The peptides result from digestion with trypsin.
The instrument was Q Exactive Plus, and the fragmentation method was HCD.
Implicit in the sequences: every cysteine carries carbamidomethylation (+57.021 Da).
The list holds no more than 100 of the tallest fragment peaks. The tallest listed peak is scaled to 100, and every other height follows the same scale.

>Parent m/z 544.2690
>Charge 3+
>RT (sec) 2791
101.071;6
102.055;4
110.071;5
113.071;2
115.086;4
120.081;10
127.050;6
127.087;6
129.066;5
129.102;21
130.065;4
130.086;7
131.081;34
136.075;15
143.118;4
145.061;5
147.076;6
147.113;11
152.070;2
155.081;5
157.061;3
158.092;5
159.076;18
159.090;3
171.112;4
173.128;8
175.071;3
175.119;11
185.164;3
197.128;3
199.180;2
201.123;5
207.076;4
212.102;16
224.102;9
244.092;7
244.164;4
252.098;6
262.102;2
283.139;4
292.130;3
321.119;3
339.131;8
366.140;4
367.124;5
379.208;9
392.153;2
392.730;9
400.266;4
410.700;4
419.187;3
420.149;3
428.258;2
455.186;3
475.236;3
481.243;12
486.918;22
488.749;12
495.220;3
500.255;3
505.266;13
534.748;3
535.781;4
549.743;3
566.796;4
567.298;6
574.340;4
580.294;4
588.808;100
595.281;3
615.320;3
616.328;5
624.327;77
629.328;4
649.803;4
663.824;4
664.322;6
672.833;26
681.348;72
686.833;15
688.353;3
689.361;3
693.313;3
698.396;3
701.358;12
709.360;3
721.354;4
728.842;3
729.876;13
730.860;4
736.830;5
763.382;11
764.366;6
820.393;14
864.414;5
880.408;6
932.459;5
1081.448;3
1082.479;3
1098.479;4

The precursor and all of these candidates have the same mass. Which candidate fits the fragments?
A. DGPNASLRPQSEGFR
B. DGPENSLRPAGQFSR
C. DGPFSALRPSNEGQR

A = DGPNASLRPQSEGFR. Count the b and y ions that match: 12 for A, 4 for B and 4 for C.

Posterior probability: 99%
Ions assigned: Imm-Q at 101.07 | Imm-E at 102.06 | Imm-F at 120.08 | internal-GP-28 at 127.09 | internal-AS-28 at 131.08 | a2 at 145.06 | internal-GP at 155.08 | y1-17 at 158.09 | internal-AS at 159.08 | internal-SL-28 at 173.13 | y1 at 175.12 | internal-SL at 201.12 | internal-PN at 212.10 | b3-18 at 252.10 | internal-PNA at 283.14 | b4-18 at 366.14 | b4-17 at 367.12 | y3 at 379.21 | y7(2+) at 410.70 | internal-ASLR at 428.26 | b5 at 455.19 | y13(3+) at 486.92 | y8(2+) at 488.75 | y10-17(2+) at 580.29 | y10(2+) at 588.81 | y5 at 595.28 | y11-18(2+) at 615.32 | y11(2+) at 624.33 | y12-17(2+) at 672.83 | y12(2+) at 681.35 | y13-17(2+) at 721.35 | b14(2+) at 728.84 | y13(2+) at 729.88 | y7 at 820.39